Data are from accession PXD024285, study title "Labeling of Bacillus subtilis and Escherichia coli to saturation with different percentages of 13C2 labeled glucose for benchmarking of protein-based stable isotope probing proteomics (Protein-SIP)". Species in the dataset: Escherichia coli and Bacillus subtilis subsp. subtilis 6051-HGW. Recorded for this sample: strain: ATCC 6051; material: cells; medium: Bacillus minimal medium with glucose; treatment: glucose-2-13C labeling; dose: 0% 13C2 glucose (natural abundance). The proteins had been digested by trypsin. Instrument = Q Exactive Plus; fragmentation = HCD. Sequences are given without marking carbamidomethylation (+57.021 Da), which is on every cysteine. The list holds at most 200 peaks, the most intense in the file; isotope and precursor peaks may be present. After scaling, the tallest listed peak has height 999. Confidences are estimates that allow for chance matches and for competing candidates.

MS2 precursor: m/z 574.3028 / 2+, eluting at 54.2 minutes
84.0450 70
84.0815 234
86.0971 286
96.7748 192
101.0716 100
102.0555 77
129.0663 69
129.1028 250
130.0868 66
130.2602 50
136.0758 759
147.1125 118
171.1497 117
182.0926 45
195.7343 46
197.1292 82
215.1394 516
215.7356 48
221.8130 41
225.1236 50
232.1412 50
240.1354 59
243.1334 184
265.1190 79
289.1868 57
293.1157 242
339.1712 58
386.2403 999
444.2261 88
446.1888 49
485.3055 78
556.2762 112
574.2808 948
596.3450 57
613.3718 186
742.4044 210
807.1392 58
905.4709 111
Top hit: ELYEQVPAAK
Estimated probability: 99%
Chemical formula: C52H82N12O17
Theoretical neutral mass: 1146.5921 Da
Error: -0.9 ppm
Protein's organism: Bacillus subtilis
Measured neutral mass: 1146.591 Da
Order taken from the database: E1-L2
Matched peaks: 147.1125 [y1], 289.1868 [y3], 386.2403 [y4], 485.3055 [y5], 613.3718 [y6], 742.4044 [y7], 905.4709 [y8], 243.1334 [b2], 129.1028 [y1-H2O], 130.0868 [y1-NH3], 596.3450 [y6-NH3], 225.1236 [b2-H2O], 102.0555 [a1], 215.1394 [a2], 197.1292 [internal VP], 240.1354 [internal PAA], 84.0450 [imm E-H2O], 84.0815 [imm K-NH3], 86.0971 [imm L/I], 101.0716 [imm Q], 136.0758 [imm Y]